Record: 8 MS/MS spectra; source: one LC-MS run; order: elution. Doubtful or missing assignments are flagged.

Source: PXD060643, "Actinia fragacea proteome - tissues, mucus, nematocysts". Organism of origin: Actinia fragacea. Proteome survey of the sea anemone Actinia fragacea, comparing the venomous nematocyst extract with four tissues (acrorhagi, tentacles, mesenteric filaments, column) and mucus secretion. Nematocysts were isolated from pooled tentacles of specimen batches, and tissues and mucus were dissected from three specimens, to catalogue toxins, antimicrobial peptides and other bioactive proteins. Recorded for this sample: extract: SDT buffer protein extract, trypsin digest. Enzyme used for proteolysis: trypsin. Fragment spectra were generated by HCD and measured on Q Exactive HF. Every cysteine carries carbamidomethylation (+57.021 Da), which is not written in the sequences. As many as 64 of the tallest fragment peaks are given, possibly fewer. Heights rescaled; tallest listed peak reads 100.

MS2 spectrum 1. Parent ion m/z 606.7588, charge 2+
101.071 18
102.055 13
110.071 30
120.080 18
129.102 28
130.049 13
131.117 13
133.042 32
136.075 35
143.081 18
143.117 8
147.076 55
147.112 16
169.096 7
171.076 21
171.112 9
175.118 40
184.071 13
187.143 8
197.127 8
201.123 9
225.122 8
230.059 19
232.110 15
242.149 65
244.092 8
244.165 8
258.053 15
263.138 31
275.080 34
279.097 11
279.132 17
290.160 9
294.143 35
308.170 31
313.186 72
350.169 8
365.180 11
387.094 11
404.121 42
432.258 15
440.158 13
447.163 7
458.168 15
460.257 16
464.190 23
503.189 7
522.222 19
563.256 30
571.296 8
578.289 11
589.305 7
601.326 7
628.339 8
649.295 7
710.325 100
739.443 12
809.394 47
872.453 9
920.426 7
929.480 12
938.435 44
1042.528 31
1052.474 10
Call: CNEVFVCER
Match confidence: 99%
Mods: only the fixed ones | Elemental formula: C49H77N15O17S2 | Monoisotopic mass: 1211.5063 Da | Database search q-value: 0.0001 | Neutral mass: 1211.503 Da
Matched peaks:
imm(E): 102.055
imm(F): 120.080
a1: 133.042
y1: 175.118
b2-NH3: 258.053
b2: 275.080
b3-NH3: 387.094
b3: 404.121
y3-NH3: 447.163
y3: 464.190
b4: 503.189
y4: 563.256
y5: 710.325
y6: 809.394
y7-H2O: 920.426
y7: 938.435
y8: 1052.474

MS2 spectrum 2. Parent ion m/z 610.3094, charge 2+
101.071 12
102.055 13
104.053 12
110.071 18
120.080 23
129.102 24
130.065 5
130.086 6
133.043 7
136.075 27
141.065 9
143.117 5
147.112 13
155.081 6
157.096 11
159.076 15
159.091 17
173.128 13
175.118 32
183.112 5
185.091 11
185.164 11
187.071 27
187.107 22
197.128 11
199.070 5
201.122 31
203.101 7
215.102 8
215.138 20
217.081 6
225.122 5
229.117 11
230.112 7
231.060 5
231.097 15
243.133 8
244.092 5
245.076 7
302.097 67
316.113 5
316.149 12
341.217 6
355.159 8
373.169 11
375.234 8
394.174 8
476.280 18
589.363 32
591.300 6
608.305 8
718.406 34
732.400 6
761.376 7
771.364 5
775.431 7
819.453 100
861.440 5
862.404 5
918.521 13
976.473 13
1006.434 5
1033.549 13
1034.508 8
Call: ADDVTELTTVR
Match confidence: 99%
Mods: none | Elemental formula: C50H86N14O21 | Monoisotopic mass: 1218.6092 Da | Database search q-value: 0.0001 | Neutral mass: 1218.604 Da
Matched peaks:
imm(E): 102.055
a2: 159.076
y1: 175.118
b2: 187.071
b3: 302.097
DVT internal: 316.149
y3: 375.234
y4: 476.280
y5: 589.363
y6: 718.406
y7: 819.453
y8: 918.521
y9: 1033.549

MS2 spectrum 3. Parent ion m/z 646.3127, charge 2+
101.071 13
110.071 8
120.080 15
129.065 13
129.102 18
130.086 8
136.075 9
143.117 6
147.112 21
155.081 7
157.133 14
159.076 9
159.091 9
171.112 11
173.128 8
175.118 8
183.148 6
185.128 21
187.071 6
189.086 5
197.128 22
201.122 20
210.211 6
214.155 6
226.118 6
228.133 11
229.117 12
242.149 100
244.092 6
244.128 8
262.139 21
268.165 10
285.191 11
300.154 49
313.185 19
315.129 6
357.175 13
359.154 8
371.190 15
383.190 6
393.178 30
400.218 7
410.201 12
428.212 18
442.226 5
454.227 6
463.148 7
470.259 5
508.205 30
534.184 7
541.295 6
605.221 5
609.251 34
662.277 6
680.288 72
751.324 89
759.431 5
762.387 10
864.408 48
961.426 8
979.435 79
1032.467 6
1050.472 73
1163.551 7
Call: none found
Neutral mass: 1290.611 Da

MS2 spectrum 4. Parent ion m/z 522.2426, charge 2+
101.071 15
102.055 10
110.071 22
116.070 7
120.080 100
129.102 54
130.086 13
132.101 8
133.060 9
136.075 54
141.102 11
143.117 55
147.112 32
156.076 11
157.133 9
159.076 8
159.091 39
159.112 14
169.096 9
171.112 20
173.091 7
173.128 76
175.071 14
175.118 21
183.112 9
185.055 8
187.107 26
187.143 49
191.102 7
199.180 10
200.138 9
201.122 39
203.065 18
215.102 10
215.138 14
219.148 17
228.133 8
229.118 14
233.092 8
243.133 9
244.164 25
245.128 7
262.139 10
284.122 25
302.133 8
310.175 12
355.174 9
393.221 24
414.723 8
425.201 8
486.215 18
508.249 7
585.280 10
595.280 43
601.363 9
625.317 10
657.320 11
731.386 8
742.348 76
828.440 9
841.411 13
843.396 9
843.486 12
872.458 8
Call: DSVFSDFAR
Match confidence: 99%
Mods: none | Elemental formula: C46H66N12O16 | Monoisotopic mass: 1042.4720 Da | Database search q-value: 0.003 | Neutral mass: 1042.471 Da
Matched peaks:
imm(F): 120.080
a2: 175.071
y1: 175.118
b2-H2O: 185.055
b2: 203.065
b3-H2O: 284.122
b3: 302.133
y3: 393.221
y4: 508.249
y5: 595.280
y6: 742.348
y7: 841.411

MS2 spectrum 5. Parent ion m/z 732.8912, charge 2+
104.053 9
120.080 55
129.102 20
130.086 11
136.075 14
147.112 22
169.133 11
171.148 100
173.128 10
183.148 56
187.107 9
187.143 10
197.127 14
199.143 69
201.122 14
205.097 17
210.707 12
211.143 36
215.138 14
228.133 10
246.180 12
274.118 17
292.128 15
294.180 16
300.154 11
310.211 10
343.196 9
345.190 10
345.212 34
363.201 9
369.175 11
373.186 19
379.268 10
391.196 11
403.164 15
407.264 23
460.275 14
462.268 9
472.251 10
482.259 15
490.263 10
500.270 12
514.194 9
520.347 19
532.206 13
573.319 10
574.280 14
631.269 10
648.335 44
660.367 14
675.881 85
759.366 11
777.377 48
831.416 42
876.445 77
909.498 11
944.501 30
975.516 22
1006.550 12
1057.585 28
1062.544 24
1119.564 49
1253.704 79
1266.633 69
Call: VVFGSVVEGMDVVK
Match confidence: 99%
Mods: none | Elemental formula: C66H109N15O20S | Monoisotopic mass: 1463.7694 Da | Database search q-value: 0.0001 | Neutral mass: 1463.768 Da
Matched peaks:
imm(M): 104.053
imm(F): 120.080
y1-H2O: 129.102
y1-NH3: 130.086
y1: 147.112
a2: 171.148
SV internal: 187.107
b2: 199.143
FG internal: 205.097
y2: 246.180
FGS-H2O internal: 274.118
FGS internal: 292.128
GSVV internal: 343.196
VFGS internal: 391.196
GMDV internal: 403.164
y4: 460.275
a5: 462.268
b5-H2O: 472.251
b5: 490.263
y6: 648.335
y7-H2O: 759.366
y7: 777.377
y8: 876.445
y9: 975.516
y10: 1062.544
y11: 1119.564
y12: 1266.633

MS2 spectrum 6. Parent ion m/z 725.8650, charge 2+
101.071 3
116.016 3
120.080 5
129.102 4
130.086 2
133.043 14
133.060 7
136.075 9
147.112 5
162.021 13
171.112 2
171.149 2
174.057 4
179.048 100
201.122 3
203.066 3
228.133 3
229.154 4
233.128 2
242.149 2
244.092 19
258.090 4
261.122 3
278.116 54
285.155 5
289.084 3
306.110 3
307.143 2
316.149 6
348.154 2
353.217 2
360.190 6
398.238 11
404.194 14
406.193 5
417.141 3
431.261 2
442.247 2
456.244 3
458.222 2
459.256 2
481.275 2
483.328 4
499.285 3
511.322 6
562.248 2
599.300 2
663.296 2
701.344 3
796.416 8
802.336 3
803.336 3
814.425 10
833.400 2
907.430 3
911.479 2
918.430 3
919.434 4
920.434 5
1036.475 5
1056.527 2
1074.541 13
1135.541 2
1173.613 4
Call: IGVQITDSPYVVC
Match confidence: 99%
Mods: only the fixed ones | Elemental formula: C64H103N15O21S | Monoisotopic mass: 1449.7174 Da | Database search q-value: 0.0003 | Neutral mass: 1449.715 Da
Matched peaks:
imm(Q): 101.071
imm(C(cam)): 133.043
imm(Y): 136.075
b2: 171.112
y1: 179.048
DS internal: 203.066
VQ internal: 228.133
PY-CO internal: 233.128
QI internal: 242.149
PY internal: 261.122
y2: 278.116
GVQ internal: 285.155
SPY internal: 348.154
PYV internal: 360.190
b4: 398.238
QITD internal: 458.222
PYVV internal: 459.256
a5: 483.328
b5: 511.322
b8-H2O: 796.416
b8: 814.425
b9: 911.479
b10-H2O: 1056.527
b10: 1074.541
b11: 1173.613

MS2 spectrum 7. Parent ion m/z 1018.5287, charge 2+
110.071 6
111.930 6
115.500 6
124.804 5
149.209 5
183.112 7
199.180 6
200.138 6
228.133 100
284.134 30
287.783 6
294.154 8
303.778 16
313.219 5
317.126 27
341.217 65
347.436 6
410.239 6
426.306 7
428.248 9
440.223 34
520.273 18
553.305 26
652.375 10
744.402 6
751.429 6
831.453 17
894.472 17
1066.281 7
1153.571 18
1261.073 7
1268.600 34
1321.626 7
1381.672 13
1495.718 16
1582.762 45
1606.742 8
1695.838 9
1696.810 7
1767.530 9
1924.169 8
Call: LNIISNLDCVNQVIGVHQ
Match confidence: 99%
Mods: only the fixed ones | Elemental formula: C87H146N26O28S | Monoisotopic mass: 2035.0521 Da | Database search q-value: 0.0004 | Neutral mass: 2035.043 Da
Matched peaks:
imm(H): 110.071
a2: 200.138
b2: 228.133
y2: 284.134
GVH internal: 294.154
a3: 313.219
b3: 341.217
NIIS internal: 428.248
y4: 440.223
y5: 553.305
y6: 652.375
b7-NH3: 751.429
y8: 894.472
y10: 1153.571
y11: 1268.600
y12: 1381.672
y13: 1495.718
y14: 1582.762
y15: 1695.838

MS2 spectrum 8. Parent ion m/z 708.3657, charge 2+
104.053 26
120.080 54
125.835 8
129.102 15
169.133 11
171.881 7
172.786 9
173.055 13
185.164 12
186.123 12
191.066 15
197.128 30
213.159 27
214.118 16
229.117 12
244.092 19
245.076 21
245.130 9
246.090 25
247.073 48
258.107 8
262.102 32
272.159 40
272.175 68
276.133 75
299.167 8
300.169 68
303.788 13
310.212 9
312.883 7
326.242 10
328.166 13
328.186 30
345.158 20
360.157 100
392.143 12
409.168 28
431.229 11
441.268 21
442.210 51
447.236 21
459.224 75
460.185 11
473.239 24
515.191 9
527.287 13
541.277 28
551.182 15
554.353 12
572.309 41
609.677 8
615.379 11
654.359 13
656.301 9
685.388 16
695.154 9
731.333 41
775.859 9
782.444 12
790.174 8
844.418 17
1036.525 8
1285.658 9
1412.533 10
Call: MDIVILPVMNVDG
Match confidence: 99%
Mods: none | Elemental formula: C62H106N14O19S2 | Monoisotopic mass: 1414.7200 Da | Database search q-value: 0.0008 | Neutral mass: 1414.717 Da
Matched peaks:
imm(M): 104.053
y2-H2O: 173.055
y2: 191.066
b2: 247.073
LPV internal: 310.212
IVI internal: 326.242
PVM internal: 328.166
DIV internal: 328.186
VMN internal: 345.158
b3: 360.157
a4: 431.229
DIVI internal: 441.268
PVMN internal: 442.210
b4: 459.224
MNVD internal: 460.185
PVMNV internal: 541.277
b5: 572.309
PVMNVD internal: 656.301
b6: 685.388
y7: 731.333
b7: 782.444
y8: 844.418